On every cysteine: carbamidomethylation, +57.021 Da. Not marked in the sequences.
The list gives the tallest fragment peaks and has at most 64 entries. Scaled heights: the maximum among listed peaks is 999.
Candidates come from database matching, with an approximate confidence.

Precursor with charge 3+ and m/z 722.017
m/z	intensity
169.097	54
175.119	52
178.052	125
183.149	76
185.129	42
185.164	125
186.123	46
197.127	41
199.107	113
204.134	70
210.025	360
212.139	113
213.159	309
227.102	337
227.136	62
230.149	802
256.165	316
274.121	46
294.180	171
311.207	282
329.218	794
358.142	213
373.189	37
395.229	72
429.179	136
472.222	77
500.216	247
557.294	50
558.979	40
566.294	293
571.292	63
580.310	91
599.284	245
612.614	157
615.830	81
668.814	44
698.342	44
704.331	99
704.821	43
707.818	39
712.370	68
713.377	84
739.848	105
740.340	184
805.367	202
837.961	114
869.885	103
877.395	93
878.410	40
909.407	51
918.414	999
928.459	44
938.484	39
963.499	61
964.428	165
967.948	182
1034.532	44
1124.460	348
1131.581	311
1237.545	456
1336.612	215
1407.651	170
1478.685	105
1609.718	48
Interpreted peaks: 294.180 is y2 +FK | 395.229 is y3 +T | 580.310 is y5 +GQ | 740.340 is y6 +C | 877.395 is y7 +H | 964.428 is y8 +S | 1124.460 is y9 +C | 1237.545 is y10 +L | 1336.612 is y11 +V | 668.814 is y11(2+) | 1407.651 is y12 +A | 704.331 is y12(2+) | 1478.685 is y13 +A | 739.848 is y13(2+) | 1609.718 is y14 +M | 805.367 is y14(2+) | 869.885 is y15(2+) +E | 918.414 is y16(2+) +P | 612.614 is y16(3+) | 967.948 is y17(2+) +V | 230.149 is b2 +TK | 329.218 is b3 +V | 909.407 is y16-H2O(2+) | 212.139 is b2-H2O | 311.207 is b3-H2O | 185.164 is internal VL-CO | 197.127 is internal VP | 199.107 is internal PE-CO | 213.159 is internal VL | 227.102 is internal PE | 274.121 is internal LC | 358.142 is internal PEM | 373.189 is internal VLC | 429.179 is internal PEMA | 500.216 is internal PEMAA | 599.284 is internal PEMAAV | 704.821 is y12(2+) 13C | 878.410 is y7 13C
Top candidate: TKVPEMAAVLCSHCGQTFK (99%)
Chemical formula: C92H150N26O28S3
Calculated monoisotopic mass: 2163.0275 Da
Intensity explained: 75%
Backbone bonds with an ion: 15 of 18
Protein's organism: Mus musculus
Precursor neutral mass: 2163.029 Da
Stretches of unproven order: T1-K2, G15-Q16, F18-K19

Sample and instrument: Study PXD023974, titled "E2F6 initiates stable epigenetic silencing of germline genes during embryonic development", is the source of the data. The sample derives from Mus musculus. The sample: strain: E14TG2a embryonic stem cells; material: nuclear extract; genotype: 3xHA-E2F6 expressing; treatment: anti-HA immunoprecipitation. Acquisition was done on Q Exactive Plus.